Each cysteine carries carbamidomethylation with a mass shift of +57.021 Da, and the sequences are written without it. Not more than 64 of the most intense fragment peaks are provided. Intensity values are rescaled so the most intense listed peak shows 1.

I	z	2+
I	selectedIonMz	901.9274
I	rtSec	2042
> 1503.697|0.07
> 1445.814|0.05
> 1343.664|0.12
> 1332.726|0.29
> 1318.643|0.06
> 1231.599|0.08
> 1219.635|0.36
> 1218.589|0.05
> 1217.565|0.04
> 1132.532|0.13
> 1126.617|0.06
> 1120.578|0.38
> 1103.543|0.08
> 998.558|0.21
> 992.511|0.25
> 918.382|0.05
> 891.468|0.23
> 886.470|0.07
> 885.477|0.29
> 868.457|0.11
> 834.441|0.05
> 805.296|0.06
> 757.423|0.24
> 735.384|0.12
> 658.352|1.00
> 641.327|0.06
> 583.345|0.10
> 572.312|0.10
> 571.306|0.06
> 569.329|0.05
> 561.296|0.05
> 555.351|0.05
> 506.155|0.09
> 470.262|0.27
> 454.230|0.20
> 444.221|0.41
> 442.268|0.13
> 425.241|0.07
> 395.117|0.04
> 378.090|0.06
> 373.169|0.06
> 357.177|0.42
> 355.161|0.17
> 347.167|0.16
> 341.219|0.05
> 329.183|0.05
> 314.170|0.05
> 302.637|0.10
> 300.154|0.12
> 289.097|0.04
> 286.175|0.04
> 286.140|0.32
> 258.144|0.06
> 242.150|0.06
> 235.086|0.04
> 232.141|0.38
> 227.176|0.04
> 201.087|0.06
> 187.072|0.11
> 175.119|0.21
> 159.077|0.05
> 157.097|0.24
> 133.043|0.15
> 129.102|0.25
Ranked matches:
* DALCGCQIQVPTIDGR [high, 99%]
Modified residues: only the fixed ones; Intensity explained: 42%; Backbone bonds with an ion: 12 of 15; Species: Echinococcus multilocularis; Neutral mass: 1801.840 Da
Peak annotations:
  133.043 Imm-C(cam)
  159.077 a2
  175.119 y1
  187.072 b2
  232.141 y2
  286.140 int(IDG)
  300.154 b3
  341.219 int(IQV)
  347.167 y3
  378.090 int(CGC)
  561.296 y5
  641.327 y6-NH3
  658.352 y6
  757.423 y7
  805.296 b7
  868.457 y8-NH3
  885.477 y8
  918.382 b8
  998.558 y9
  1126.617 y10
  1343.664 y12
  1503.697 y13

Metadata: The sample material stems from Echinococcus multilocularis. Conditions of this sample: material: metacestode vesicle tissue; method: nanoLC C18, Q Exactive, data-dependent label-free. Peptides were generated by digestion with trypsin. Fragmentation = HCD.